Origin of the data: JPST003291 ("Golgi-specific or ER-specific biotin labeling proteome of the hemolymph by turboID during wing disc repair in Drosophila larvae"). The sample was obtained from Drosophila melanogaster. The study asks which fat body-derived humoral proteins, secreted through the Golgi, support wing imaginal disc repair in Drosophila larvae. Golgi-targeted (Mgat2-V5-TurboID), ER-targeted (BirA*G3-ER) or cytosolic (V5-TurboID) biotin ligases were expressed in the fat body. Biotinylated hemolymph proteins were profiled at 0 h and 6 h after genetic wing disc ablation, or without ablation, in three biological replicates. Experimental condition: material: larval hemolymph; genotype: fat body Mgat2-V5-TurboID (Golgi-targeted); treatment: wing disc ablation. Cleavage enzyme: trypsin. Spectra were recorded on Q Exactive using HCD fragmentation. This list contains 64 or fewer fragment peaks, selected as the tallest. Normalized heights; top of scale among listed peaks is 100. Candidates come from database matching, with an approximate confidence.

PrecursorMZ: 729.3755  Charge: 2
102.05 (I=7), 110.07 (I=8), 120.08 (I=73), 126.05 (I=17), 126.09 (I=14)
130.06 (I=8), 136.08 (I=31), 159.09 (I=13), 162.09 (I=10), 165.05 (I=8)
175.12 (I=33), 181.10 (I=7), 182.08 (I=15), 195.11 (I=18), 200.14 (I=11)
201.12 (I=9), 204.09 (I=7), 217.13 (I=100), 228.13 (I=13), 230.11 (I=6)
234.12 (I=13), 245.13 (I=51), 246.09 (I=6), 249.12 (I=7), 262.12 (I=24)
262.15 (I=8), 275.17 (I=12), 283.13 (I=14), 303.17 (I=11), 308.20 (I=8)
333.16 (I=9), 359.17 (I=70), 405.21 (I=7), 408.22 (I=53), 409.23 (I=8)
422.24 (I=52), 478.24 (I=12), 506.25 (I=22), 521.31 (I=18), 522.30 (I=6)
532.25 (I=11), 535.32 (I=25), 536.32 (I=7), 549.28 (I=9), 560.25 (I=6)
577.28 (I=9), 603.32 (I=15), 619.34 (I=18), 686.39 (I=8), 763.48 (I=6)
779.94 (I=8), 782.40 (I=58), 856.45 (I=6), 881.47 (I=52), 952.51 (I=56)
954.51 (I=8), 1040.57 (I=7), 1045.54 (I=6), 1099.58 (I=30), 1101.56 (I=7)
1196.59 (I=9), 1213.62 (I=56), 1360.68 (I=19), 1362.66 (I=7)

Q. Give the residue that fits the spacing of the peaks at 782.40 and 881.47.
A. Peak-to-peak difference 99.07; matches valine (V), residue mass 99.07.

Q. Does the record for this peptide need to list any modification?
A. Nope.

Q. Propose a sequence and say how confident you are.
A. PFNFAVYLTTER
How sure: confident

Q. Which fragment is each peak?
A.
217.13,a2
120.08,Imm-F
359.17,b3
782.40,y6
1213.62,y10
881.47,y7
245.13,b2
175.12,y1
136.08,Imm-Y
1099.58,y9
262.12,internal FN
1360.68,y11
619.34,y5
234.12,internal FN-CO
333.16,internal NFA
577.28,b5
549.28,a5
1196.59,y10-NH3
102.05,Imm-E
405.21,y3
560.25,b5-NH3

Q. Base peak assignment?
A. m/z 217.13, ion a2, the first 2 residues (PF), charge 1+, minus CO.